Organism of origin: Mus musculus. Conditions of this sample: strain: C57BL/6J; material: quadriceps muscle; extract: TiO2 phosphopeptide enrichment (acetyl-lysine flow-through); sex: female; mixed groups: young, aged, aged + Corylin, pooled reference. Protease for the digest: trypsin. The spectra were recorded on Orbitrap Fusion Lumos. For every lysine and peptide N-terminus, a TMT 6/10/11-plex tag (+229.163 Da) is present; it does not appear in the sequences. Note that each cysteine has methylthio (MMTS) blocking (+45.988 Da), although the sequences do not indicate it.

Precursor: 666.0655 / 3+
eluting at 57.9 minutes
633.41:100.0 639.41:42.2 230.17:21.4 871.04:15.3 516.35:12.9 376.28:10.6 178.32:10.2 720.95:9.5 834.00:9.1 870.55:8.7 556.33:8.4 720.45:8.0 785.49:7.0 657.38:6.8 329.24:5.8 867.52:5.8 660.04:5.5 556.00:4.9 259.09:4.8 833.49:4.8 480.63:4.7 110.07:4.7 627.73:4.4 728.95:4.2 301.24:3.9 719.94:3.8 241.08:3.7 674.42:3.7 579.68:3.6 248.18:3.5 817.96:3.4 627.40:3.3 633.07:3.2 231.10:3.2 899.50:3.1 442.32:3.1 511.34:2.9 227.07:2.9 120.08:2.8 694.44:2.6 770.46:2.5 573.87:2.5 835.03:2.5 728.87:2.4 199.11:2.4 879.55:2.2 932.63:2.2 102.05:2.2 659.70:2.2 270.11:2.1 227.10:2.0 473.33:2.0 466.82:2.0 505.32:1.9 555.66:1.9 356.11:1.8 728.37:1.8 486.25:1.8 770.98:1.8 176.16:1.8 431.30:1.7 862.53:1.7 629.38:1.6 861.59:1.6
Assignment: VLS[Phospho]QIDVAQKK (99%)
PTMs: phosphorylation on S3 | Intensity explained: 45% | Bond coverage: 8 of 10 | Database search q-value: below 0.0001 | Taxon: Mus musculus | Order not shown by the fragments: Q4-I5, Q9-K10
Annotation:
633.41:100.0(prec-H3PO4^3+) 639.41:42.2(n/a) 230.17:21.4(whole tag) 871.04:15.3(n/a) 516.35:12.9(y5^2+) 376.28:10.6(y1) 178.32:10.2(n/a) 720.95:9.5(n/a) 834.00:9.1(n/a) 870.55:8.7(n/a) 556.33:8.4(n/a) 720.45:8.0(n/a) 785.49:7.0(y10-H3PO4^2+) 657.38:6.8(n/a) 329.24:5.8(b1) 867.52:5.8(b6-H3PO4) 660.04:5.5(n/a) 556.00:4.9(n/a) 259.09:4.8(n/a) 833.49:4.8(n/a) 480.63:4.7(n/a) 110.07:4.7(n/a) 627.73:4.4(n/a) 728.95:4.2(y9-H3PO4^2+) 301.24:3.9(a1) 719.94:3.8(n/a) 241.08:3.7(n/a) 674.42:3.7(n/a) 579.68:3.6(n/a) 248.18:3.5(n/a) 817.96:3.4(n/a) 627.40:3.3(n/a) 633.07:3.2(n/a) 231.10:3.2(n/a) 899.50:3.1(n/a) 442.32:3.1(b2) 511.34:2.9(b3-H3PO4) 227.07:2.9(n/a) 120.08:2.8(n/a) 694.44:2.6(y8^2+) 770.46:2.5(n/a) 573.87:2.5(y6^2+) 835.03:2.5(n/a) 728.87:2.4(n/a) 199.11:2.4(n/a) 879.55:2.2(n/a) 932.63:2.2(y4) 102.05:2.2(n/a) 659.70:2.2(n/a) 270.11:2.1(n/a) 227.10:2.0(n/a) 473.33:2.0(n/a) 466.82:2.0(y4^2+) 505.32:1.9(n/a) 555.66:1.9(n/a) 356.11:1.8(n/a) 728.37:1.8(n/a) 486.25:1.8(n/a) 770.98:1.8(n/a) 176.16:1.8(n/a) 431.30:1.7(y3^2+) 862.53:1.7(n/a) 629.38:1.6(n/a) 861.59:1.6(y3)